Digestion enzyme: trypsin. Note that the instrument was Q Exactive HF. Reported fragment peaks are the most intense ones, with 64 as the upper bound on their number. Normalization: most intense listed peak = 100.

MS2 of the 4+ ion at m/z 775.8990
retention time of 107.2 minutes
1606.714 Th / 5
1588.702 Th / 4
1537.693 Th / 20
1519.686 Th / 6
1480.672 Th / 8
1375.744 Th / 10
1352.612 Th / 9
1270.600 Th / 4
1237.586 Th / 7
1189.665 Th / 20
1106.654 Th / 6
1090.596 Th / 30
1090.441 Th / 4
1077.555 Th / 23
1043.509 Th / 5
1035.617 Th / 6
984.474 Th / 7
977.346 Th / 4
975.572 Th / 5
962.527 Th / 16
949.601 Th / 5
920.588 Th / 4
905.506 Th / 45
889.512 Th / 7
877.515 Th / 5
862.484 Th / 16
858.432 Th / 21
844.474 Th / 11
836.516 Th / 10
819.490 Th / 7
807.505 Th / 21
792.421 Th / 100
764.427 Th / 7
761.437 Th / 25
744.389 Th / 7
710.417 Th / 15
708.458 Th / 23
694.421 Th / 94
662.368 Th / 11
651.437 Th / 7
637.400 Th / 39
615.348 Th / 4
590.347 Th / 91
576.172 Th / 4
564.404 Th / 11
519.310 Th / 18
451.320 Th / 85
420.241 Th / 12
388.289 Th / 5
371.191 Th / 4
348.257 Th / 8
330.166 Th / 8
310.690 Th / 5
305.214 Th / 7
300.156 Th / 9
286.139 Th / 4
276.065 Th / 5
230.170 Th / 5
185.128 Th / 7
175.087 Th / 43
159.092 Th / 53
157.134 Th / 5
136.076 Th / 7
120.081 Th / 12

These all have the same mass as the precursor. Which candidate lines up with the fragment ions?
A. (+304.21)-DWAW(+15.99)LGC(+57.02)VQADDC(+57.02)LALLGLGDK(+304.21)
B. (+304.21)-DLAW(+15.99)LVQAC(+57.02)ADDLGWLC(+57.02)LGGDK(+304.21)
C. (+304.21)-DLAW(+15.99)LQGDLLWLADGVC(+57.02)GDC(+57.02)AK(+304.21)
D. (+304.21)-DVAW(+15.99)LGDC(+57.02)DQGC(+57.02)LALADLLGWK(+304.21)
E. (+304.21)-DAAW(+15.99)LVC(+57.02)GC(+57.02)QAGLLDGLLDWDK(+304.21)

D. The b and y ions that match come to 2 for A, 2 for B, 2 for C, 18 for D and 2 for E.

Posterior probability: 0.90
Fragment assignments:
ion	m/z
LA-CO internal	157.13
imm(W)	159.09
LA internal	185.13
DC(+57.02) internal	276.07
LGD internal	286.14
LAD internal	300.16
cleaved tag	305.21
y2-NH3++	310.69
ALAD internal	371.19
b1	420.24
y1	451.32
b2	519.31
b3	590.35
y2	637.40
y3	694.42
a4	764.43
b4	792.42
y4	807.51
a5	877.52
b5	905.51
y5	920.59
b6	962.53
y6	1035.62
b7	1077.56
y7	1106.65
b8	1237.59
b9	1352.61
b10	1480.67
b11-H2O	1519.69
b11	1537.69